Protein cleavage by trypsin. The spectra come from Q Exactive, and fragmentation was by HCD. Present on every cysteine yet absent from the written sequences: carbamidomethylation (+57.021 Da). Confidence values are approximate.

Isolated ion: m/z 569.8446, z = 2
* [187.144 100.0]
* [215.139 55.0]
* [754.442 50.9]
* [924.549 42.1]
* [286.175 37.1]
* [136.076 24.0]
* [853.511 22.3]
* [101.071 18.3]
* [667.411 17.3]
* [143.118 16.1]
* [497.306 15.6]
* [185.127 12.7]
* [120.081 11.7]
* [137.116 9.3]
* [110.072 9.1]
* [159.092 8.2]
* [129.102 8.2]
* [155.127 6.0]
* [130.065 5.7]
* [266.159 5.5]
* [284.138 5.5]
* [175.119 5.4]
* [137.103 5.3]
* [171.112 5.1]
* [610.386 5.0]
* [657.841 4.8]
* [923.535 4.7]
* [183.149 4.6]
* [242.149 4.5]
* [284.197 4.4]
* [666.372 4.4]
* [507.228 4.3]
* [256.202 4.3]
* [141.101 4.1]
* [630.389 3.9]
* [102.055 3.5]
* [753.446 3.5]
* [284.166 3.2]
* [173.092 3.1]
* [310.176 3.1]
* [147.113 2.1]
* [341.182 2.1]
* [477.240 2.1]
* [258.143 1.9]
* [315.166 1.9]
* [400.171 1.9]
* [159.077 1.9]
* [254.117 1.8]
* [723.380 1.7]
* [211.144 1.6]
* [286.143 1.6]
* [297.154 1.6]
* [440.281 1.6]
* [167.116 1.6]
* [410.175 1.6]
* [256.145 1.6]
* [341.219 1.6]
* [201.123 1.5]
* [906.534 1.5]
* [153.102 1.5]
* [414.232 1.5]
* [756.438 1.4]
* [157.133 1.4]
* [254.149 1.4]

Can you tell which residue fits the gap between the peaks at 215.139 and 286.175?
Subtraction gives 71.036, which matches the residue mass of alanine (A) (71.037).

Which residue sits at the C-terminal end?
R, that is, arginine.

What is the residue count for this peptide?
12 residues.

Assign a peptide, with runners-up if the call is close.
{"TLAVSGLGVVGR(+10.01)": "99%"}

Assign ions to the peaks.
143.12 (int(AV-CO)); 167.12 (y1-H2O); 171.11 (int(AV)); 185.13 (y1); 187.14 (a2); 215.14 (b2); 242.15 (y2); 258.14 (int(AVS)); 284.20 (int(LAV)); 286.18 (b3); 315.17 (int(AVSG)); 341.22 (y3); 440.28 (y4); 497.31 (y5); 610.39 (y6); 667.41 (y7); 754.44 (y8); 853.51 (y9); 906.53 (y10-H2O); 924.55 (y10)

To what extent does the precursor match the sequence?
Using the theoretical m/z of 569.8445, one obtains an error of +0.1 ppm.

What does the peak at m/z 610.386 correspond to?
The annotation at m/z 610.386 is y6, which stands for the last 6 residues (LGVVGR), charge 1+.

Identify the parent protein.
DNA topoisomerase 2-alpha (TOP2A, P11388), residues 467 to 478.

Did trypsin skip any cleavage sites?
No site was missed.